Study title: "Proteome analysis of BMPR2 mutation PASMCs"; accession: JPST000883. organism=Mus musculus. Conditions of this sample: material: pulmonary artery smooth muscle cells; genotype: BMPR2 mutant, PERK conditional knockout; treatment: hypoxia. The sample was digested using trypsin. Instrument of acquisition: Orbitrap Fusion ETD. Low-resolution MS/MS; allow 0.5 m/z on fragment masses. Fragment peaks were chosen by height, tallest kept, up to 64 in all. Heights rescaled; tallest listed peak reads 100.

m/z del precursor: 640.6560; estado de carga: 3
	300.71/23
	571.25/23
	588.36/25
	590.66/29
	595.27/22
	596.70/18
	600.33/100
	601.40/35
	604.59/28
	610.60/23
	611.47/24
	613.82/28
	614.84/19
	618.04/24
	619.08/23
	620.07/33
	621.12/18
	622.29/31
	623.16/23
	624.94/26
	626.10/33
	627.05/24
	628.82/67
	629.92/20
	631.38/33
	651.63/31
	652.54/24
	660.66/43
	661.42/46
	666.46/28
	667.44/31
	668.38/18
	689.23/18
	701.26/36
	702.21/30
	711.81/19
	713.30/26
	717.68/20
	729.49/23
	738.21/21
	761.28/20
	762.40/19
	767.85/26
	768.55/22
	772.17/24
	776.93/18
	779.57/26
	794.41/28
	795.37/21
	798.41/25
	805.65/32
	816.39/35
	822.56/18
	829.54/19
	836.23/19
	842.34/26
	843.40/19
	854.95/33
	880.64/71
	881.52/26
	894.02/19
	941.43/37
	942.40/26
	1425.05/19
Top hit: AAGDWVLEVYDTPSQLR (confidence 0.90)
Formula: C86H130N22O28
Calculated mass: 1918.9425 Da
Bonds covered: 6 of 16
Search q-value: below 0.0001
Ions assigned:
* 600.33 = y5
* 660.66 = y11++ or b12++
* 941.43 = b9
* 701.26 = y6
* 816.39 = y7
* 601.40 = y5 M+1
* 604.59 = y10++
* 794.41 = y13-H2O++
* 842.34 = b8
* 713.30 = b7
* 942.40 = b9 M+1
* 798.41 = y7-H2O
* 610.60 = b11++
* 300.71 = y5++ or b6++
* 595.27 = y10-H2O++